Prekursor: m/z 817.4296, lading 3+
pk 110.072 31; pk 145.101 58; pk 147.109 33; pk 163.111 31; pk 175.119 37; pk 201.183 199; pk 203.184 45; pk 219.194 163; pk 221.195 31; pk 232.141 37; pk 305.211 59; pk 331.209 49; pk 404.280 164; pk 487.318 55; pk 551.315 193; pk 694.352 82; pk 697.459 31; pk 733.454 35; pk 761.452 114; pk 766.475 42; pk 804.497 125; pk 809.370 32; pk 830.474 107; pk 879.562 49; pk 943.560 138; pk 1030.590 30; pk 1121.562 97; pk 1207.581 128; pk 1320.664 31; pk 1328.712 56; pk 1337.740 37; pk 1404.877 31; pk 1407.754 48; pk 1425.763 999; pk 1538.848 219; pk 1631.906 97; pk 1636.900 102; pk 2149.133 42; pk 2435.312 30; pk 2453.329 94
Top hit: (itraq8)-VM(ox)PIC(mmts)LPSK(itraq8)DYAEVGR at M+2
Match probability: 99%
Share of listed intensity explained: 55%
Bond coverage: 10 of 15
Protein: Haptoglobin (HP, P00738)
Position in protein: 262-277
Protein's organism: Homo sapiens
Fragment matches: y10 (1425.763), y11 (1538.848), b2 (551.315), b1 (404.280), b4 (761.452), y6 (694.352), intact tag (305.211), y9 (1328.712), b2-CH4SO (487.318), y3 (331.209), y10-H2O (1407.754), y1 (175.119), y2 (232.141), a4 (733.454), b4-CH4SO (697.459)

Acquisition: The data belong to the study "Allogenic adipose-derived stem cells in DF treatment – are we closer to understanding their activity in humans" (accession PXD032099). Source organism: Homo sapiens. The sample: material: wound scraping; clinical group: neuropathic diabetic foot ulcer. Cleavage enzyme: trypsin. Instrument used: Q Exactive. The software merged each recognised isotope cluster into one peak at charge 1.